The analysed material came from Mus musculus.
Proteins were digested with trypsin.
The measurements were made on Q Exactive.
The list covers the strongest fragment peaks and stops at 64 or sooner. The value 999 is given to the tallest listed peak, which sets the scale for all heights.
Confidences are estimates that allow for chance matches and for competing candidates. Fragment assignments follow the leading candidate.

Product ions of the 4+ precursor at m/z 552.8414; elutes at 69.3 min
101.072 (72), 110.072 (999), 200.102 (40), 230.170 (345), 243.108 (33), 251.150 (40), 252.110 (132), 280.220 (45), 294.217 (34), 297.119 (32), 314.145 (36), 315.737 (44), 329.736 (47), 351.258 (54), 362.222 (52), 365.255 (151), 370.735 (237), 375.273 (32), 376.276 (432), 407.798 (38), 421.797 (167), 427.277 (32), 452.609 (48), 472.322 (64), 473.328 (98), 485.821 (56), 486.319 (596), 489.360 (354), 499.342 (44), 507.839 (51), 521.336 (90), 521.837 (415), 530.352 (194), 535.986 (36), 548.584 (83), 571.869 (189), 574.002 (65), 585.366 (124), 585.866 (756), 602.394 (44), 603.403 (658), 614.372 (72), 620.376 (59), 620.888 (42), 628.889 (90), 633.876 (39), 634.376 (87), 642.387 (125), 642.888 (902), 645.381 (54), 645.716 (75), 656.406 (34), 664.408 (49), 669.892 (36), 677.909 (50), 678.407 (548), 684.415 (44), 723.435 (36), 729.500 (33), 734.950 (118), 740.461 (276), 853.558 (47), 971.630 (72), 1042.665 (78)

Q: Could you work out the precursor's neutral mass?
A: The neutral mass is 2207.336 Da, from (m/z − 1.00728) × 4.

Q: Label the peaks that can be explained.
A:
- 101.07: immonium Q
- 110.07: immonium H
- 200.10: AQ internal
- 230.17: cleaved tag
- 243.11: QN internal
- 251.15: LH internal
- 252.11: HN internal
- 294.22: b1^2+
- 314.15: AQN internal
- 329.74: b2^2+
- 362.22: y4-NH3^2+
- 365.26: b3^2+
- 370.74: y4^2+
- 376.28: y1
- 421.80: b4^2+
- 427.28: y5^2+
- 486.32: b5^2+
- 489.36: y2
- 521.84: b6^2+
- 535.99: b11^3+
- 548.58: p-NH3^4+
- 574.00: b12^3+
- 585.87: b7^2+
- 603.40: y3
- 634.38: b8-NH3^2+
- 642.89: b8^2+
- 669.89: b9-NH3^2+
- 678.41: b9^2+
- 723.44: y4-NH3
- 729.50: b3
- 734.95: b10^2+
- 740.46: y4
- 971.63: b5
- 1042.67: b6

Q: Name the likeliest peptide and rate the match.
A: [+229.1629]-K[+229.1629]AALEAQNALHNIK[+229.1629]
Est. probability: 99%

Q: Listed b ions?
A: b1, b2, b3, b4, b5, b6, b7, b8, b9, b10, b11 and b12.